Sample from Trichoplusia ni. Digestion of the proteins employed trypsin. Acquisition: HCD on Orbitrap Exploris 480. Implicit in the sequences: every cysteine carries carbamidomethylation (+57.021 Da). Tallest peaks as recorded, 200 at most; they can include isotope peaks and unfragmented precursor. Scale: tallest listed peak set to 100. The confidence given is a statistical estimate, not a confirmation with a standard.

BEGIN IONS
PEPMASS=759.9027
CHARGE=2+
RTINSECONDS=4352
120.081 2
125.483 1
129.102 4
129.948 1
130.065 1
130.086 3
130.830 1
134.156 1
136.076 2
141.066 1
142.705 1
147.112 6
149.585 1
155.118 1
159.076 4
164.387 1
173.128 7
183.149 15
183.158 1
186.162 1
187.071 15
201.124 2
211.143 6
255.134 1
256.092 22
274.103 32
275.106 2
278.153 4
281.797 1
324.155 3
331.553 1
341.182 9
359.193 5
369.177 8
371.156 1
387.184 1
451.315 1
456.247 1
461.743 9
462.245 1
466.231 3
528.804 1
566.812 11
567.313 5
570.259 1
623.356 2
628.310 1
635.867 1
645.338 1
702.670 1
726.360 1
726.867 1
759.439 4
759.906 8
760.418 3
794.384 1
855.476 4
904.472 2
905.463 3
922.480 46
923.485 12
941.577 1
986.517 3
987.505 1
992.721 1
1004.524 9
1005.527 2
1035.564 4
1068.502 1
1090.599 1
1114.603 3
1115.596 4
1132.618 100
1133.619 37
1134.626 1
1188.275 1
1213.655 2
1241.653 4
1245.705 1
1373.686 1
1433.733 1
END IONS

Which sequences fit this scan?
GESIPIPVRYEMK - 99%

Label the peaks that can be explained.
147.112  y1
278.153  y2
570.259  y4
726.360  y5
922.480  y7
461.743  y7^2
1035.564  y8
1132.618  y9
566.812  y9^2
1245.705  y10
623.356  y10^2
187.071  b2
274.103  b3
387.184  b4
1241.653  b11
129.102  y1-H2O
130.086  y1-NH3
904.472  y7-H2O
905.463  y7-NH3
1114.603  y9-H2O
1115.596  y9-NH3
256.092  b3-H2O
369.177  b4-H2O
466.231  b5-H2O
159.076  a2
359.193  a4
1213.655  a11
759.906  precursor^2
173.128  SI-CO internal
183.149  IP-CO internal
201.124  SI internal
211.143  IP internal
645.338  PVRYE internal
136.076  Imm-Y
275.106  b3 M+1
462.245  y7^2 M+1
567.313  y9^2 M+1
923.485  y7 M+1
1133.619  y9 M+1
1134.626  y9 M+2

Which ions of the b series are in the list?
b2, b3, b4 and b11.

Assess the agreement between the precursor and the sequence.
Computed m/z 759.9029, giving -0.2 ppm error.

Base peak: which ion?
m/z 1132.618 = y9; the last 9 residues (PIPVRYEMK), charge 1+.